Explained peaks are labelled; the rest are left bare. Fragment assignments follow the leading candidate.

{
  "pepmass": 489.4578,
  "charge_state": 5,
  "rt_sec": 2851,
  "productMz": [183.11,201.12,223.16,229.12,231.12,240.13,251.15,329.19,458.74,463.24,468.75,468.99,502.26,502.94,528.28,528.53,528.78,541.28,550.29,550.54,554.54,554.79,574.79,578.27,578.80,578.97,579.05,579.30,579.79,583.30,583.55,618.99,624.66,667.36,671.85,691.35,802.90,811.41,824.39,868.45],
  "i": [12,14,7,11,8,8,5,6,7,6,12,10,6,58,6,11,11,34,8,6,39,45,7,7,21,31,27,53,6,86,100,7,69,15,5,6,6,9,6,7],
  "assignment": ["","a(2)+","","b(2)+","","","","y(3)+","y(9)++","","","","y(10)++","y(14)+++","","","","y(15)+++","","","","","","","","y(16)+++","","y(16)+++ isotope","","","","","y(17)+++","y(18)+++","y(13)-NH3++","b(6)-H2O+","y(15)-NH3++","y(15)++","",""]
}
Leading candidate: LDSQKHIDFSLRSPYGGGRPGR (90%)
PTMs: none | Molecular formula: C106H167N35O32 | Theoretical neutral mass: 2442.2516 Da | Precursor mass error: +0.4 ppm | Matched intensity: 41% | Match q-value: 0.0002 | From protein: Small ribosomal subunit protein uS4 (RPS9, P46781) | Position in protein: 151-172 | Species: Homo sapiens | Measured neutral mass: 2442.253 Da | Residues whose order the peaks leave open: L1-D2, S3-Q4, F9-R12, P14-R19, P20-R22

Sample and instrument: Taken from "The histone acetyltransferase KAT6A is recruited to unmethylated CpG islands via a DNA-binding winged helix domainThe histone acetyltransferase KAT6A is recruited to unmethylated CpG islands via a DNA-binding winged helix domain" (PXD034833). Sample origin: Homo sapiens. The sample: strain: HEK293; material: cells; extract: FLAG immunoprecipitation. Protease for the digest: trypsin. The fragmentation method was HCD, and the measurements were made on Q Exactive HF.